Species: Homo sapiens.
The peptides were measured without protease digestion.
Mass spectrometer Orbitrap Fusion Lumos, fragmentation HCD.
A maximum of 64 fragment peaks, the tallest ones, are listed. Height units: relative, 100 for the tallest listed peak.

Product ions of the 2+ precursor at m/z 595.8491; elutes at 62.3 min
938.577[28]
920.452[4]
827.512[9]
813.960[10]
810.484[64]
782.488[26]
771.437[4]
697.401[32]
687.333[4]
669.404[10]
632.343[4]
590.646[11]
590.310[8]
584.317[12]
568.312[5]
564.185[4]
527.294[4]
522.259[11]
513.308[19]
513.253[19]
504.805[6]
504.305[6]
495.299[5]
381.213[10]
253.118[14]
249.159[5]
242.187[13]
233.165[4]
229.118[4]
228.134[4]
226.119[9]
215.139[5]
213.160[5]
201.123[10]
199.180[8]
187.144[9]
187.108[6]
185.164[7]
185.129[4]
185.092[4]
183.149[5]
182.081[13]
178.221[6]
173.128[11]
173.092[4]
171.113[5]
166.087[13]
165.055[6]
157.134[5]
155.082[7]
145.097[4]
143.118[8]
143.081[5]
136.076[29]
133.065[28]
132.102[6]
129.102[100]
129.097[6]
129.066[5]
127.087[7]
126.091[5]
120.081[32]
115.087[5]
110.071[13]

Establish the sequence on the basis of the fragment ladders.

Neutral mass 1189.684 Da (precursor m/z 595.8491, 2+).

Reading the y ions from the C-terminus, with water plus a proton (19.018) as the start:
y1 166.087: +147.069 = F
y2 253.118: +87.031 = S
y3 381.213: +128.095 = K
Beyond the last y ion, up to the whole peptide (MH+): 809.48 = a stretch that the mass alone does not identify

Stepping through the b ions from the N-terminus, beginning from a proton (1.007):
b(n) 527.294: +526.287 = a stretch that the mass alone does not identify
b(n) 584.317: +57.023 = G
b(n) 697.401: +113.084 = L/I
b(n) 810.484: +113.083 = L/I
b(n) 938.577: +128.093 = K
The whole peptide (MH+ - H2O) lies 234.10 above the last b ion, matching a gap, perhaps A + Y, or F + S, or H + P

Partial sequence: (526.287 Da)GLLKSF. Read L as L or I.

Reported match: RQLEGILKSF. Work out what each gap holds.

The gap of 526.287 is RQLE, calculated 526.286.
Calculated mass 1189.682 Da; observed 1189.684 Da.

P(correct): 0.99
Explained peaks:
166.087  y1
253.118  y2
381.213  y3
527.294  b4
584.317  b5
697.401  b6
810.484  b7
938.577  b8
513.308  b9^2
504.305  b9-H2O^2
669.404  a6
782.488  a7
120.081  Imm-F
504.805  b9-H2O^2+i